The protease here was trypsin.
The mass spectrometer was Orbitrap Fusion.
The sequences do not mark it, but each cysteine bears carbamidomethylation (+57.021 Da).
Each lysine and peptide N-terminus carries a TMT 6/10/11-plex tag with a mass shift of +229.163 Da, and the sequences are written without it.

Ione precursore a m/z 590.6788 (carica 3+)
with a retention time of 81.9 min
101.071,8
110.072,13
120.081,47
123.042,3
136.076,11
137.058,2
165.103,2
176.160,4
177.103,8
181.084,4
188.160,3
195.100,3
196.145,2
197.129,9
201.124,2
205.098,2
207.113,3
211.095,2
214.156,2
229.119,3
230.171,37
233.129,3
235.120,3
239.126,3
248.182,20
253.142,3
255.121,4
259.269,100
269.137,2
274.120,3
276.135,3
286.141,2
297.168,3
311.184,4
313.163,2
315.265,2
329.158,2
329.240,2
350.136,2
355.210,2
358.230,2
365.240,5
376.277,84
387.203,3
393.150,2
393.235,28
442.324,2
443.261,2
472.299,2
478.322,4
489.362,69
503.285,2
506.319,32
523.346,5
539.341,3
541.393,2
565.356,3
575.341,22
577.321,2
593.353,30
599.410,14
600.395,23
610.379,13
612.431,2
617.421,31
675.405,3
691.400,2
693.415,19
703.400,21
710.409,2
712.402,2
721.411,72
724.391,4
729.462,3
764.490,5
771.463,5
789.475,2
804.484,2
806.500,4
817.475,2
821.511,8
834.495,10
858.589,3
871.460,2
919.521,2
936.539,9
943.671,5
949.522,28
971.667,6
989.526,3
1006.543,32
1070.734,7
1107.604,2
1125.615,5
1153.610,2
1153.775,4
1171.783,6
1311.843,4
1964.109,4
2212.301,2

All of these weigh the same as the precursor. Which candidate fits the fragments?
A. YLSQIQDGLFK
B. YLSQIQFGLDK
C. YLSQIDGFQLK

Best fit: C
A count of matched b and y ions gives 8 for A, 7 for B and 14 for C.

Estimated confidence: 99%
Peak annotations:
immonium Q: 101.071
immonium F: 120.081
immonium Y: 136.076
int(GF-CO): 177.103
int(LS): 201.124
int(GF): 205.098
int(ID): 229.119
cleaved tag: 230.171
int(FQ): 276.135
int(IDG): 286.141
a1: 365.240
y1: 376.277
b1: 393.235
a2: 478.322
y2: 489.362
b2: 506.319
a3: 565.356
b3-H2O: 575.341
b3: 593.353
y3-H2O: 599.410
y3-NH3: 600.395
y3: 617.421
a4: 693.415
b4-H2O: 703.400
b4: 721.411
y4: 764.490
y5-NH3: 804.484
a5: 806.500
b5-NH3: 817.475
y5: 821.511
b5: 834.495
y6: 936.539
b6: 949.522
b7-NH3: 989.526
b7: 1006.543
a8: 1125.615
b8: 1153.610